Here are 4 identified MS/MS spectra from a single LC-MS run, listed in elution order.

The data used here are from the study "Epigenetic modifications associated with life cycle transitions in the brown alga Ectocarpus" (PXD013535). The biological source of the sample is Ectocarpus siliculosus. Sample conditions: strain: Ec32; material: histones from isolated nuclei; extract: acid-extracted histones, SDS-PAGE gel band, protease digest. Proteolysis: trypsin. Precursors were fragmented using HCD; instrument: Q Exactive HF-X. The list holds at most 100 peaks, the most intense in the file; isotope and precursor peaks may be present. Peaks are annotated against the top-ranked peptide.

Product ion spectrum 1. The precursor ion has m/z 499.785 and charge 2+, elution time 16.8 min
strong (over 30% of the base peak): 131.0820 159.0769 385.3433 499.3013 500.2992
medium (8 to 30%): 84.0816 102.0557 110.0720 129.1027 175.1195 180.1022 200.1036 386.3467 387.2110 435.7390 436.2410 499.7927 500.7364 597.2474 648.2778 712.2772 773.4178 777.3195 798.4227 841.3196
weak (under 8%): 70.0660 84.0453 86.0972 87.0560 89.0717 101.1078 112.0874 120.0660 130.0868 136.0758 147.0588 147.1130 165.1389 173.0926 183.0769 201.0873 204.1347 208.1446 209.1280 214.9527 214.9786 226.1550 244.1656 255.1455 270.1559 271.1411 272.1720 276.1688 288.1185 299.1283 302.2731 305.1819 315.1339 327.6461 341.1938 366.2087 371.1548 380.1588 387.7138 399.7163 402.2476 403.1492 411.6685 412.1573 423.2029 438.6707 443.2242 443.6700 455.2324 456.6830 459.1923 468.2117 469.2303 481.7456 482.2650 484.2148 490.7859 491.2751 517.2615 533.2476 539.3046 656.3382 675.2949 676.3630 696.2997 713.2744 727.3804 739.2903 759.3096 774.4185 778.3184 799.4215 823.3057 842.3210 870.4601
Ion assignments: 147.1130 y(1) +K, 305.1819 y(3) +GT, 676.3630 y(8), 773.4178 y(9) +P, 387.2110 y(9)(2+), 870.4601 y(10) +P, 435.7390 y(10)(2+), 226.1550 b(2) +KP, 129.1027 y(1)-H2O, 130.0868 y(1)-NH3, 517.2615 y(6)-NH3, 208.1446 b(2)-H2O, 209.1280 b(2)-NH3, 101.1078 a(1), 491.2751 precursor-NH3(2+), 70.0660 imm. P, 84.0816 imm. K-NH3, 387.7138 y(9)(2+) 13C, 436.2410 y(10)(2+) 13C, 774.4185 y(9) 13C
Proposed sequence: KPPAASAAGTK
Assignment confidence: 90%
Modified residues: none
Theoretical neutral mass: 997.5556 Da
Neutral mass: 997.555 Da

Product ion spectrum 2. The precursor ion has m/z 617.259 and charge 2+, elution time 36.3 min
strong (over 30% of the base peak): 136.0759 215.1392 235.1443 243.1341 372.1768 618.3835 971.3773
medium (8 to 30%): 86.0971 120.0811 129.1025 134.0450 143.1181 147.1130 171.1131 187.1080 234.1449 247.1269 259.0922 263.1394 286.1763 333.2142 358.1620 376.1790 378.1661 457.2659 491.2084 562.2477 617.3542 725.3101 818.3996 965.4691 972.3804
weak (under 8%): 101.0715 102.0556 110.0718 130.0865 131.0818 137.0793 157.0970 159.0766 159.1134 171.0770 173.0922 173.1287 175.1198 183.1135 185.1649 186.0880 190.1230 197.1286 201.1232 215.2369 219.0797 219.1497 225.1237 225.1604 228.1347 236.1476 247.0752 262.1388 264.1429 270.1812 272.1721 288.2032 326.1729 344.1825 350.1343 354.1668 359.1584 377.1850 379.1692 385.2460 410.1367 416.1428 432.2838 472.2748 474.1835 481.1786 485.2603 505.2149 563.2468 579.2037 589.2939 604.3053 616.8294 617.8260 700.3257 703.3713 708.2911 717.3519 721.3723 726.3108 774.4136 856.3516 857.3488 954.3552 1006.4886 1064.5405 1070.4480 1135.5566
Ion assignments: 147.1130 y(1) +K, 262.1388 y(2) +D, 376.1790 y(3) +N, 491.2084 y(4) +D, 562.2477 y(5) +A, 725.3101 y(6) +Y, 856.3516 y(7) +M, 971.3773 y(8) +D, 1070.4480 y(9) +V, 263.1394 b(2) +YV, 378.1661 b(3) +D, 129.1025 y(1)-H2O, 130.0865 y(1)-NH3, 359.1584 y(3)-NH3, 474.1835 y(4)-NH3, 235.1443 a(2), 350.1343 int. YAD, 410.1367 int. DMY, 416.1428 int. ADND, 481.1786 int. DMYA, 136.0759 imm. Y, 137.0793 imm. Y 13C, 236.1476 a(2) 13C, 264.1429 b(2) 13C, 377.1850 y(3) 13C, 379.1692 b(3) 13C, 563.2468 y(5) 13C, 726.3108 y(6) 13C, 857.3488 y(7) 13C, 972.3804 y(8) 13C
Proposed sequence: YVDMYADNDK
Assignment confidence: 99%
Modified residues: none
Theoretical neutral mass: 1232.5020 Da
Neutral mass: 1232.503 Da
Probably co-isolated: VAVFTQGANAEK (2+, m/z 617.83): 171.1131 b(2), 270.1812 b(3), 589.2939 y(6), 717.3519 y(7), 774.4136 b(8), 818.3996 y(8), 965.4691 y(9), 1064.5405 y(10)

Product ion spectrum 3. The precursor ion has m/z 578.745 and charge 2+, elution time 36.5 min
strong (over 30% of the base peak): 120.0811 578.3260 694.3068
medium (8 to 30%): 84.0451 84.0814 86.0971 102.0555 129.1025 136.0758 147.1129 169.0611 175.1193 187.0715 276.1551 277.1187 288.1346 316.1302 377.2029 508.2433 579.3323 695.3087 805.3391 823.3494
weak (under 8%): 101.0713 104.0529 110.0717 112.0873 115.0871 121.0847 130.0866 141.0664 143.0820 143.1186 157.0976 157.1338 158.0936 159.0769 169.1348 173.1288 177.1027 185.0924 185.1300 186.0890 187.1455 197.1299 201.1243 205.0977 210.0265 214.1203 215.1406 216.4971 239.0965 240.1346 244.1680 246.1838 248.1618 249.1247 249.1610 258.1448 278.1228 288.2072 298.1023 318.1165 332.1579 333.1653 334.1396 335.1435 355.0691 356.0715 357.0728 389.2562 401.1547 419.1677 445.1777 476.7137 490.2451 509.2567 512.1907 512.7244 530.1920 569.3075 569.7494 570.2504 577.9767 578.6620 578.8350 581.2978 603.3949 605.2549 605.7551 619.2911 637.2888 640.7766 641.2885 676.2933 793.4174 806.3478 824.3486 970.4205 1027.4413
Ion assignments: 147.1129 y(1) +K, 276.1551 y(2) +E, 377.2029 y(3) +T, 508.2433 y(4) +M, 637.2888 y(5) +E, 694.3068 y(6) +G, 823.3494 y(7) +E, 970.4205 y(8) +F, 1027.4413 y(9) +G, 187.0715 b(2) +EG, 334.1396 b(3) +F, 129.1025 y(1)-H2O, 130.0866 y(1)-NH3, 258.1448 y(2)-H2O, 676.2933 y(6)-H2O, 805.3391 y(7)-H2O, 169.0611 b(2)-H2O, 316.1302 b(3)-H2O, 102.0555 a(1), 159.0769 a(2), 177.1027 int. GF-CO, 205.0977 int. GF, 249.1247 int. FE-CO, 277.1187 int. FE, 84.0451 imm. E-H2O, 84.0814 imm. K-NH3, 104.0529 imm. M, 120.0811 imm. F, 121.0847 imm. F 13C, 278.1228 int. FE 13C, 335.1435 b(3) 13C, 695.3087 y(6) 13C, 806.3478 y(7)-H2O 13C, 824.3486 y(7) 13C
Proposed sequence: EGFEGEMTEK
Assignment confidence: 99%
Modified residues: none
Theoretical neutral mass: 1155.4754 Da
Neutral mass: 1155.475 Da

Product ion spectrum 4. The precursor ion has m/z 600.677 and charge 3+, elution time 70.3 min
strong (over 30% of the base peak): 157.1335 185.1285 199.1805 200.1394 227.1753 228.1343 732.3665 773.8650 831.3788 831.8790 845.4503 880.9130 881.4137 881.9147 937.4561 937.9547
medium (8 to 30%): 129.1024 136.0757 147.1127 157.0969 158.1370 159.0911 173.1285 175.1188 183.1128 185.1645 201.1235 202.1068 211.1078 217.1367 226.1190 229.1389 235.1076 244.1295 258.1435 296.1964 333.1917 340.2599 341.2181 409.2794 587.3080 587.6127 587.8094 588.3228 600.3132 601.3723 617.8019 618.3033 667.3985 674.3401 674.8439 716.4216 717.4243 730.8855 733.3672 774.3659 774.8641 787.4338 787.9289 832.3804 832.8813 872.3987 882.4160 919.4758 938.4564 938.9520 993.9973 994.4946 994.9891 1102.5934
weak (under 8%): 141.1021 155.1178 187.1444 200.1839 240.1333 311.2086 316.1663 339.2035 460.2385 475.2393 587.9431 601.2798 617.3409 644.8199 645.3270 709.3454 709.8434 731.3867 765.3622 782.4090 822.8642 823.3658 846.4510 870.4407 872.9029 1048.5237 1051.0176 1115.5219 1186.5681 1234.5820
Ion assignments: 175.1188 y(1) +R, 667.3985 y(5), 782.4090 y(6) +D, 919.4758 y(7) +H, 460.2385 y(7)(2+), 1048.5237 y(8) +E, 1234.5820 y(9) +W, 617.8019 y(9)(2+), 674.3401 y(10)(2+) +L, 730.8855 y(11)(2+) +I, 787.4338 y(12)(2+) +L, 227.1753 b(2) +LL, 340.2599 b(3) +L, 199.1805 a(2), 159.0911 imm. W, 200.1839 a(2) 13C, 618.3033 y(9)(2+) 13C, 674.8439 y(10)(2+) 13C, 731.3867 y(11)(2+) 13C, 787.9289 y(12)(2+) 13C
Proposed sequence: LLLILWEHDHEIIR
Assignment confidence: 99%
Modified residues: none
Theoretical neutral mass: 1799.0094 Da
Neutral mass: 1799.009 Da